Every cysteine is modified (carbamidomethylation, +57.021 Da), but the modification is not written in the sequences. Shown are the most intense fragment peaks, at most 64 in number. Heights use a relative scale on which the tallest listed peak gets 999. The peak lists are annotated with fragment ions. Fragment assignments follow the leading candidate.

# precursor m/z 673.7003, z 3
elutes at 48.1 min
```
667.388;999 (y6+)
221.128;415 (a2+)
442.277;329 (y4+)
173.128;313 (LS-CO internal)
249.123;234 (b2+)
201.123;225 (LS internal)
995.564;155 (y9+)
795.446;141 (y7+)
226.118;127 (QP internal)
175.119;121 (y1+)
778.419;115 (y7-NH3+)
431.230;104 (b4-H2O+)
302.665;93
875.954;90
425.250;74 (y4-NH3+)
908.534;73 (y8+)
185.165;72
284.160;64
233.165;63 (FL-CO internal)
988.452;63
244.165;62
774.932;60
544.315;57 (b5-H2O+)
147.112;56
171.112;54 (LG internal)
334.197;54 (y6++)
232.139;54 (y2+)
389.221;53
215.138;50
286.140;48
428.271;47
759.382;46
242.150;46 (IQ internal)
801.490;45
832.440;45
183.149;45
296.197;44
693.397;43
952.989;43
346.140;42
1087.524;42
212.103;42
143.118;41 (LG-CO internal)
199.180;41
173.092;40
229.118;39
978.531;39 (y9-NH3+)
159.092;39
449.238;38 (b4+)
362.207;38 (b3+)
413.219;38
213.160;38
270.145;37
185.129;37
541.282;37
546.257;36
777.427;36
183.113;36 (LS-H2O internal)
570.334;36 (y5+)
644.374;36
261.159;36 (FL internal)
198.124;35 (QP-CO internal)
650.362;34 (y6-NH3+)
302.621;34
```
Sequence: TFLSLFDTVSIQPQPLGR, 99%
Chemical formula: C93H147N23O27; Intensity explained: 71%; Cleavages seen: 11 of 17; Taxon: Echinococcus multilocularis; Precursor neutral mass: 2018.079 Da; Order not fixed by the main ion series: T1-F2, L5-V9, P15-L16

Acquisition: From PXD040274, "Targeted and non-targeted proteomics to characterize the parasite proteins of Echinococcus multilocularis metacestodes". The sample was prepared from Echinococcus multilocularis. The sample: material: metacestode vesicle tissue; method: nanoLC C18, Q Exactive, data-dependent label-free. Digest: trypsin. Fragmentation was done with HCD.